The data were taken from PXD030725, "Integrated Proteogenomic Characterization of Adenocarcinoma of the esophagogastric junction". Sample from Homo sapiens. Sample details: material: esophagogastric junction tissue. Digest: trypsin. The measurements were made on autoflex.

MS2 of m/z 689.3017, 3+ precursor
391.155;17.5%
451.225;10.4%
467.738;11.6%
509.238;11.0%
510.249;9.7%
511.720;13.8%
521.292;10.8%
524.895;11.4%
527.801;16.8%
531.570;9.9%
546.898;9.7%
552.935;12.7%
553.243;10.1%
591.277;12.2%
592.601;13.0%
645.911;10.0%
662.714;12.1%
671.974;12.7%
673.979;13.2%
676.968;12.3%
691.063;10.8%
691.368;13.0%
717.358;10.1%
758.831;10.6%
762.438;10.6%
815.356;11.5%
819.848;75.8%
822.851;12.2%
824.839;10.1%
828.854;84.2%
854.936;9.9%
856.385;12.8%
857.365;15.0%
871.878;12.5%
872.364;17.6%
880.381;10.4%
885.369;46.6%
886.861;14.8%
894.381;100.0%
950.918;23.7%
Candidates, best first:
1) GHSGAVMELHYNTDGSMLF - 0.40
2) none of these - 0.60
Measured neutral mass: 2064.883 Da
Labelled peaks: b6 = 509.238 | b10²⁺ = 510.249 | b16-H2O²⁺ = 819.848 | b16²⁺ = 828.854 | b17-H2O²⁺ = 885.369 | b17²⁺ = 894.381 | b18²⁺ = 950.918